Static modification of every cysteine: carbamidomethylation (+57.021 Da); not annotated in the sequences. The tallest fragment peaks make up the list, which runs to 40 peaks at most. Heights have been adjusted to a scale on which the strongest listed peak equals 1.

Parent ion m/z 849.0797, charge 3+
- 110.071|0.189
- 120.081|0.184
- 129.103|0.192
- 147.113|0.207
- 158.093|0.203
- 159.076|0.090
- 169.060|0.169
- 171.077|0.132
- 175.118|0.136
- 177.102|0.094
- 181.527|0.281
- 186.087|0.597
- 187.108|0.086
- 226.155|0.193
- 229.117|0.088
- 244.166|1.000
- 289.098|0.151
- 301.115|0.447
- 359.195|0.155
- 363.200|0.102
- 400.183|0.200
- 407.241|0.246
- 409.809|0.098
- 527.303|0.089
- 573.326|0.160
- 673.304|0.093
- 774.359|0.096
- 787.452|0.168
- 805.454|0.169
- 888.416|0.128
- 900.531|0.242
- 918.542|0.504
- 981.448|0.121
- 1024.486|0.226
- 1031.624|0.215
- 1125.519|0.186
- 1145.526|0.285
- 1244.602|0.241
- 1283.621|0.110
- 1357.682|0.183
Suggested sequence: NADVIAGFEDGVIVEQGSHSELMK, probability 0.90
Mods: none | Chemical formula: C109H173N29O39S | Calculated mass: 2544.2166 Da | Intensity explained: 40% | Cleavages seen: 8 of 23 | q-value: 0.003 | Source protein: Phosphatidylcholine translocator ABCB4 (Abcb4, P21440) | Location: 593-616 | Protein's organism: Mus musculus | Measured neutral mass: 2544.217 Da
Fragment annotation:
110.07,imm(H)
120.08,imm(F)
129.10,y1-H2O
147.11,y1
158.09,a2
169.06,b2-NH3
186.09,b2
229.12,int(VE)
301.12,b3
400.18,b4
888.42,y8
1145.53,y10
1244.60,y11
1283.62,b13-H2O
1357.68,y12

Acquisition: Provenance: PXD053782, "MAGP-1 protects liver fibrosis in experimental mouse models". Organism of origin: Mus musculus. For digestion, trypsin was used. Measured on LTQ Orbitrap Elite (HCD).